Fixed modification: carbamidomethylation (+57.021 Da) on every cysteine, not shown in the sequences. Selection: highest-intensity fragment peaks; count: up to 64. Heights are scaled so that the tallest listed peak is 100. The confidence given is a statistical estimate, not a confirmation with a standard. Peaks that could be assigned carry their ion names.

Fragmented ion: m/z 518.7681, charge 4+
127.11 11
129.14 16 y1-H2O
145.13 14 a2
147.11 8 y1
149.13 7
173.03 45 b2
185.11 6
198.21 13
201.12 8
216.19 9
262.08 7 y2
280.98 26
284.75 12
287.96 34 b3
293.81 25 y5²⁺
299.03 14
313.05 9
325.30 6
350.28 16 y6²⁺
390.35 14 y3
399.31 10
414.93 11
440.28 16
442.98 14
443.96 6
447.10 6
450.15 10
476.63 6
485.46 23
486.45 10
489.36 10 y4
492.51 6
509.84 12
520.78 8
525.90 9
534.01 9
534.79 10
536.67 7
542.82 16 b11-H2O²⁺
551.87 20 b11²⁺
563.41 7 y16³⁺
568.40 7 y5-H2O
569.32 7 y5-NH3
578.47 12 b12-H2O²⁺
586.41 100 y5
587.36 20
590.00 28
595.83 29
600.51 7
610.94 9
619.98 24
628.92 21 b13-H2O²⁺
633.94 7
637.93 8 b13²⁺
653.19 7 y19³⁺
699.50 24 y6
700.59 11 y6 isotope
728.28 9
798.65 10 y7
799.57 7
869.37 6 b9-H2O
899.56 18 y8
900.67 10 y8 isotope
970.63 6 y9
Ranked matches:
1) N[Deamidated]GDPSKGETNTATVLPVKDK [near certain]
Chemical formula: C87H146N24O34
Calculated mass: 2071.0433 Da

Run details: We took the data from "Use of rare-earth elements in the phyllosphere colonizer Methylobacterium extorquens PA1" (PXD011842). The sample is from Methylorubrum extorquens PA1. Conditions of this sample: strain: PA1; material: bacterial cells; setting: in planta (Arabidopsis thaliana phyllosphere). The sample was digested using trypsin. Fragmentation was carried out by HCD, with Orbitrap Fusion as the instrument. Fragment m/z values are accurate only to about 0.5.